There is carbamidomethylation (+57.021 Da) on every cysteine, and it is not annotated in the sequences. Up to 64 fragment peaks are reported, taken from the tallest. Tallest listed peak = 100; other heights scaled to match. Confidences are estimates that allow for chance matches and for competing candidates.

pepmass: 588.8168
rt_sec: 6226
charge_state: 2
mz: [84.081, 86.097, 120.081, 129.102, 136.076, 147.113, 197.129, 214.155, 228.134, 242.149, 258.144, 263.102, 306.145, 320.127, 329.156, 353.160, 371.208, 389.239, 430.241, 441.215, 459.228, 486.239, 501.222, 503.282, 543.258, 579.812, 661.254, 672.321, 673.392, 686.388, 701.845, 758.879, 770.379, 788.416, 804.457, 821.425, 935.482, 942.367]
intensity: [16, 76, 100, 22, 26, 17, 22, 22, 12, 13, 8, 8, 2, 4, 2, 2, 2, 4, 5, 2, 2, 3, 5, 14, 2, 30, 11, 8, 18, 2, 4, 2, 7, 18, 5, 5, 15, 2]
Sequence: QLFDGINLEK
Chance of being right: 99%
Next best: -
Modified residues: none; Elemental formula: C53H85N13O17; Error: +0.3 ppm; Bond coverage: 6 of 9; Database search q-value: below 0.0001; Protein match: Probable methylmalonyl-CoA mutase, mitochondrial (mmcm-1, Q23381); Taxon: Caenorhabditis elegans; Measured neutral mass: 1175.619 Da; Order not shown by the fragments: Q1-L2, G5-I6, L8-E9
Fragment ions: K-NH3 immonium = 84.081, L/I immonium = 86.097, F immonium = 120.081, y1-H2O+ = 129.102, y1+ = 147.113, a2+ = 214.155, int. IN = 228.134, b2+ = 242.149, y2-H2O+ = 258.144, int. FD = 263.102, b3-H2O+ = 371.208, y3+ = 389.239, b4-H2O+ = 486.239, y4+ = 503.282, b5-H2O+ = 543.258, precursor-H2O++ = 579.812, y6+ = 673.392, b7-H2O+ = 770.379, y7+ = 788.416, y8+ = 935.482

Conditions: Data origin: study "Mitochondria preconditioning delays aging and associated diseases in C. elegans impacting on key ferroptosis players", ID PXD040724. The sample comes from Caenorhabditis elegans. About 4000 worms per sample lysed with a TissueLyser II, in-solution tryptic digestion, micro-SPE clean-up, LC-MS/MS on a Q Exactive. Recorded for this sample: material: whole worms; extract: tryptic digest of worm lysate. The digest was prepared with trypsin. The instrument was Q Exactive.